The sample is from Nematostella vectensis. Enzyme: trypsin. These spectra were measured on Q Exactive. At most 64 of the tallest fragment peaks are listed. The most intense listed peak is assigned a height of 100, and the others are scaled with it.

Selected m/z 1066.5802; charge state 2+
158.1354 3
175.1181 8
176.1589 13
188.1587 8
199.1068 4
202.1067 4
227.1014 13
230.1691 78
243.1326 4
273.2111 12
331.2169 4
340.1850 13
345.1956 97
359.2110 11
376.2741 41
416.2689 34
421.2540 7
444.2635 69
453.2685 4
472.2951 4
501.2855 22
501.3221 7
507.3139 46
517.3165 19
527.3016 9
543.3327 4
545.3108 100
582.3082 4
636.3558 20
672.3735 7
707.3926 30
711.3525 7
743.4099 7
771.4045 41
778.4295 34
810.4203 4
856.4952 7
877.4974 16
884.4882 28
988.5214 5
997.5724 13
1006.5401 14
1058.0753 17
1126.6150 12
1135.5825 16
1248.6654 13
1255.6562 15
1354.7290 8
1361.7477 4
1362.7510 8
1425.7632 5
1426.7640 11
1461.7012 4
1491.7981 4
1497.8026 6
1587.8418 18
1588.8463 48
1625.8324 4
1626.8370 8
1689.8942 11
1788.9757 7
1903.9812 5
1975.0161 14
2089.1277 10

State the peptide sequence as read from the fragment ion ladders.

Taking the precursor at m/z 1066.5802 with its charge of 2+, we get a neutral mass of 2131.146 Da.

y series, reading in from the C-terminus, initial value water plus a proton (19.018):
y1 376.2741: +357.2563 = K(+229.16)
y2 507.3139: +131.0398 = M
y3 636.3558: +129.0419 = E
y4 707.3926: +71.0368 = A
y5 778.4295: +71.0369 = A
y6 877.4974: +99.0679 = V
y7 1006.5401: +129.0427 = E
y8 1135.5825: +129.0424 = E
y9 1248.6654: +113.0829 = L/I
y10 1361.7477: +113.0823 = L/I
y12 1587.8418: +226.0941 = maybe E + P; order not shown
Last y ion to MH+: 544.31 = an unresolved gap

b series, N-terminal end first, starting from the mass of a proton (1.007):
b1 345.1956: +344.1883 = D with the terminal +229.16
b2 444.2635: +99.0679 = V
b3 545.3108: +101.0473 = T
b5 771.4045: +226.0937 = maybe E + P; order not shown
b6 884.4882: +113.0837 = L/I
b7 997.5724: +113.0842 = L/I
b8 1126.6150: +129.0426 = E
b9 1255.6562: +129.0412 = E
b10 1354.7290: +99.0728 = V
b11 1425.7632: +71.0342 = A
b13 1625.8324: +200.0692 = maybe A + E; order not shown
Gap from the last b ion to MH+ - H2O: 488.31 = maybe K(+229.16) + M; order not shown

What the steps support is [+229.1629]-DVT[226.0937 Da]LLEEVAAEMK[+229.1629]; they leave the rest open. L = Leu or Ile.

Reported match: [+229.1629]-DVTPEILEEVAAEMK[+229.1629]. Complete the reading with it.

PE weighs 226.095, for the gap of 226.0937.
Peptide mass: 2131.149 Da (calculated).

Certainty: 0.99
Ion assignments:
- 545.3108: b3
- 345.1956: b1
- 230.1691: intact tag
- 444.2635: b2
- 507.3139: y2
- 376.2741: y1
- 771.4045: b5
- 778.4295: y5
- 416.2689: a2
- 707.3926: y4
- 884.4882: b6
- 636.3558: y3
- 517.3165: a3
- 1587.8418: y12
- 1135.5825: y8
- 877.4974: y6
- 1255.6562: b9
- 1006.5401: y7
- 1248.6654: y9
- 340.1850: int PEI
- 997.5724: b7
- 227.1014: int PE
- 1126.6150: b8
- 527.3016: b3-H2O
- 1354.7290: b10
- 711.3525: int PEILEE
- 672.3735: y10-H2O++
- 856.4952: a6
- 743.4099: a5
- 1425.7632: b11
- 988.5214: y7-H2O
- 243.1326: int EI
- 453.2685: int PEIL
- 1361.7477: y10
- 1625.8324: b13
- 582.3082: int PEILE
- 199.1068: int TP